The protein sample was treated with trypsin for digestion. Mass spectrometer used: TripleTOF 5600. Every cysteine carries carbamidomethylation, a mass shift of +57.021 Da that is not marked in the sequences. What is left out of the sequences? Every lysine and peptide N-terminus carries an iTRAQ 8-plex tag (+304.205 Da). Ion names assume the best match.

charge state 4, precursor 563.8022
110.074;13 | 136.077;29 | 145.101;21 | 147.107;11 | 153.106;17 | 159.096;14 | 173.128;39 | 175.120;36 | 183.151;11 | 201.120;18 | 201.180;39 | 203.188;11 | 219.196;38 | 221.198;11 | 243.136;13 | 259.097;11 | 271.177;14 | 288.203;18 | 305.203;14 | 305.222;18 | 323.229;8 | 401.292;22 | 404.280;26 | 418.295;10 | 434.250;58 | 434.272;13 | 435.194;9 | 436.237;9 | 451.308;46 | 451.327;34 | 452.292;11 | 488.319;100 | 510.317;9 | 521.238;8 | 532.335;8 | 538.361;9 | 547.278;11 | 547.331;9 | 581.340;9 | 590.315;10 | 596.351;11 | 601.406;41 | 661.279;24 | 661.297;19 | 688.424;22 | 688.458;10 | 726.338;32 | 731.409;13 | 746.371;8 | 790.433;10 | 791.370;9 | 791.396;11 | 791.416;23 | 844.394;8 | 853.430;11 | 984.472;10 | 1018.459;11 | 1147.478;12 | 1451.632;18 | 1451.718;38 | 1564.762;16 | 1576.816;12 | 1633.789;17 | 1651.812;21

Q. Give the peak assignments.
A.
immonium Y	136.077
y1	175.120
int. LE	243.136
y2-NH3	271.177
y2	288.203
y3	401.292
b1	434.250
y4	488.319
b6-NH3 2+	547.278
b2	547.331
y5	601.406
y6	688.424
b9 2+	726.338
y12 2+	731.409
b4	791.416
y14 2+	853.430
b9	1451.718
b10	1564.762
y13	1576.816
b11-H2O	1633.789
b11	1651.812

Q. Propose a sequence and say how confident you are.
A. ELEDYRPEDISLSLLR (99%)